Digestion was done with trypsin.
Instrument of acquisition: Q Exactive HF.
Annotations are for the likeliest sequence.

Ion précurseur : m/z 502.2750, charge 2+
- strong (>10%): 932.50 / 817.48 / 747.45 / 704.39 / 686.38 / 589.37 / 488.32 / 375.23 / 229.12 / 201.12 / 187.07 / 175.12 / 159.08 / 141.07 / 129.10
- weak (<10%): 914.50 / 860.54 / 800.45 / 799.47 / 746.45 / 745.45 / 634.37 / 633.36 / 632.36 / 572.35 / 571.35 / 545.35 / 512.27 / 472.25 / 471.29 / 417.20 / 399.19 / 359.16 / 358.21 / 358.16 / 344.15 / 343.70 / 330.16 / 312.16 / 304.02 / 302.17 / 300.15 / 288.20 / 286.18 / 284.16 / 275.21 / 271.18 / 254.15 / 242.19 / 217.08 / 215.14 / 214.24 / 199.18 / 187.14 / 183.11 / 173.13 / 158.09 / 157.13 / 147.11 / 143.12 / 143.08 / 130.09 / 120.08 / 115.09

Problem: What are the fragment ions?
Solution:
  175.12 y1
  288.20 y2
  375.23 y3
  488.32 y4
  589.37 y5
  704.39 y6
  817.48 y7
  932.50 y8
  187.07 b2
  300.15 b3
  158.09 y1-17
  271.18 y2-17
  358.21 y3-17
  471.29 y4-17
  571.35 y5-18
  286.18 y5-18^2+
  686.38 y6-18
  343.70 y6-18^2+
  799.47 y7-18
  800.45 y7-17
  914.50 y8-18
  159.08 a2
  173.13 int(LS-28)
  183.11 int(LS-18)
  187.14 int(TL-28)
  201.12 int(LS)
  215.14 int(TL)
  217.08 int(DT)
  229.12 int(DL)
  284.16 int(TLS-18)
  302.17 int(TLS)
  312.16 int(LDT-18)
  330.16 int(LDT)
  344.15 int(DLD)
  417.20 int(DTLS)

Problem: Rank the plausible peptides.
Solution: ADLDTLSLR
Estimated probability: 99%

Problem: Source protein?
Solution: Porphobilinogen deaminase (hemC, A0AAI8MMN7), residues 143 to 151.

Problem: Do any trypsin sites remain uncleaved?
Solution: Missed sites: 0.

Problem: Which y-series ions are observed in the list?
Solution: y1, y2, y3, y4, y5, y6, y7 and y8.